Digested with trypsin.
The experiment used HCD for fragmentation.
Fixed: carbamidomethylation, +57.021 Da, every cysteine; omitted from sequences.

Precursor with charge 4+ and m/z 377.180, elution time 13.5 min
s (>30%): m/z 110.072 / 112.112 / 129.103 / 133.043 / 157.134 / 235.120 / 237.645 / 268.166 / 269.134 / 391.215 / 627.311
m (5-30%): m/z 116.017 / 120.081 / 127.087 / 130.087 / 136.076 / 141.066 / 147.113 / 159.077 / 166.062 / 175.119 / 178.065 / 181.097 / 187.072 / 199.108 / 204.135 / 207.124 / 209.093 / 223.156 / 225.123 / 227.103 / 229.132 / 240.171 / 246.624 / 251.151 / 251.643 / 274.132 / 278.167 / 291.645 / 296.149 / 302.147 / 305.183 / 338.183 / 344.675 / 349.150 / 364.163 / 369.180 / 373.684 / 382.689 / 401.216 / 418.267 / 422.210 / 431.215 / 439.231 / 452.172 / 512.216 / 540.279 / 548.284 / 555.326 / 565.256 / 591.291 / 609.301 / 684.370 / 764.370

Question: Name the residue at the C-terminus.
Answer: Lysine (K).

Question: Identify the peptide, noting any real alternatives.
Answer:
1. GPHCLCPEHLTGK, confident

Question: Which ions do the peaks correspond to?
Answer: 110.072 -> immonium H | 127.087 -> a2 | 129.103 -> y1-18 | 130.087 -> y1-17 | 133.043 -> immonium C(cam) | 147.113 -> y1 | 204.135 -> y2 | 274.132 -> b3-18 | 278.167 -> y5^2+ | 305.183 -> y3 | 364.163 -> int PEH | 391.215 -> y7^2+ | 418.267 -> y4 | 452.172 -> b4 | 555.326 -> y5 | 565.256 -> b5 | 684.370 -> y6

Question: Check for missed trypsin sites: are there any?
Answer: None were missed.